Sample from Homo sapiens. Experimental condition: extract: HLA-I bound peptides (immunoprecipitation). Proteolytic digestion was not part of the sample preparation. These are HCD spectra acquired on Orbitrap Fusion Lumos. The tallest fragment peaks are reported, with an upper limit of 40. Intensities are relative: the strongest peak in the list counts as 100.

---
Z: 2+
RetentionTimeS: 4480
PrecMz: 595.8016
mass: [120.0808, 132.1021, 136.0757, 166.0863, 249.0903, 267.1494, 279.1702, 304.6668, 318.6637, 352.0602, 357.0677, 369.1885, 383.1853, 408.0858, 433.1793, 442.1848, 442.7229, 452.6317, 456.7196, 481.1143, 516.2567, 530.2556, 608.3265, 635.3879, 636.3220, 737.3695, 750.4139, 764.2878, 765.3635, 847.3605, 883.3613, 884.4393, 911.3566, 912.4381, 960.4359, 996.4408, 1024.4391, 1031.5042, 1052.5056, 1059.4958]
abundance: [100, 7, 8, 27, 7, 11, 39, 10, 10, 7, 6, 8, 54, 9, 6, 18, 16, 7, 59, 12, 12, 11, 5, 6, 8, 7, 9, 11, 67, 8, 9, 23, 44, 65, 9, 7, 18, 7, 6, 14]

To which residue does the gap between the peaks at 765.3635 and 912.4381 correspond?
That is a gap of 147.0746, so it matches phenylalanine (F) (residue mass 147.0684).

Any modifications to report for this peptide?
Nope.

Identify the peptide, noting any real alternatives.
HRDNLEFFL
P(correct): 99%
Other possibilities: none

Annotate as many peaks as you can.
120.08: Imm-F, 132.10: y1, 279.17: y2, 318.66: b5 2+, 383.19: b6 2+, 456.72: b7 2+, 530.26: b8 2+, 608.33: a5, 636.32: b5, 737.37: a6, 765.36: b6, 884.44: a7, 912.44: b7, 1031.50: a8, 1059.50: b8

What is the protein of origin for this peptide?
Fatty acid synthase (FASN, P49327), residues 789 to 797.

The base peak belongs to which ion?
The m/z 120.0808 peak is Imm-F, meaning the immonium ion of phenylalanine.

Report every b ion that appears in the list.
b5, b6, b7 and b8.